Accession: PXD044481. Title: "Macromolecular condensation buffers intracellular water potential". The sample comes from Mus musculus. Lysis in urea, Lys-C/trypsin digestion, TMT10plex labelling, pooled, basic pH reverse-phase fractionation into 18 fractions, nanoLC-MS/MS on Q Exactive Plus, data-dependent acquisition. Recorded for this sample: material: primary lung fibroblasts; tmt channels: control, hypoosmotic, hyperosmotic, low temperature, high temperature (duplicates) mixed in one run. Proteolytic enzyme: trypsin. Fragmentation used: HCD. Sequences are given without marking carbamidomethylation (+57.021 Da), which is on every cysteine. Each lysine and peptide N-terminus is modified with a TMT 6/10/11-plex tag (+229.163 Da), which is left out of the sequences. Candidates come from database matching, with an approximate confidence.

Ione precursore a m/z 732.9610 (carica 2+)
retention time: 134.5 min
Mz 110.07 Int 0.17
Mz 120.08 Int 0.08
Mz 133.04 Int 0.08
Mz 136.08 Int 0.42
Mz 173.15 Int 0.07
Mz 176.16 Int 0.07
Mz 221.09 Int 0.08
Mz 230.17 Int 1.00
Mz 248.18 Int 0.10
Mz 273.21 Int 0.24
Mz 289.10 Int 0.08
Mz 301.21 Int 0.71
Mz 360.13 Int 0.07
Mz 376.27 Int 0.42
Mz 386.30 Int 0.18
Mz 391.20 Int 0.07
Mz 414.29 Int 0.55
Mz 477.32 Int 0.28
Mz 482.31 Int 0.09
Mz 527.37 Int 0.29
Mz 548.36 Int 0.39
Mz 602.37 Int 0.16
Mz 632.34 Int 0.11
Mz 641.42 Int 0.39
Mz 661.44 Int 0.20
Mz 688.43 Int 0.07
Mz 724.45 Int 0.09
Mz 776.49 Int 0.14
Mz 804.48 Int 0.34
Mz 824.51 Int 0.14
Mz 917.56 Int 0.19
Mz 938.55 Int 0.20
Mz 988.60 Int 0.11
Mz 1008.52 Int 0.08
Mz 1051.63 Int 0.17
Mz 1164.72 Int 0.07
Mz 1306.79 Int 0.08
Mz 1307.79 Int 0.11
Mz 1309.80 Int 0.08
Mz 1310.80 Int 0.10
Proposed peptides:
1) AILNYIATK (secure, 99%)
Elemental formula: C63[13C]8H119N13[15N]2O17
Theoretical neutral mass: 1463.9117 Da
Bond coverage: 8 of 8
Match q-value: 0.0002
Order taken from the database: none
Labelled peaks:
- 136.08: imm(Y)
- 230.17: tag ion
- 273.21: a(1)
- 301.21: b(1)
- 376.27: y(1)
- 386.30: a(2)
- 391.20: LNY internal
- 414.29: b(2)
- 477.32: y(2)
- 527.37: b(3)
- 548.36: y(3)
- 641.42: b(4)
- 661.44: y(4)
- 724.45: precursor-NH3++
- 776.49: a(5)
- 804.48: b(5)
- 824.51: y(5)
- 917.56: b(6)
- 938.55: y(6)
- 988.60: b(7)
- 1051.63: y(7)
- 1164.72: y(8)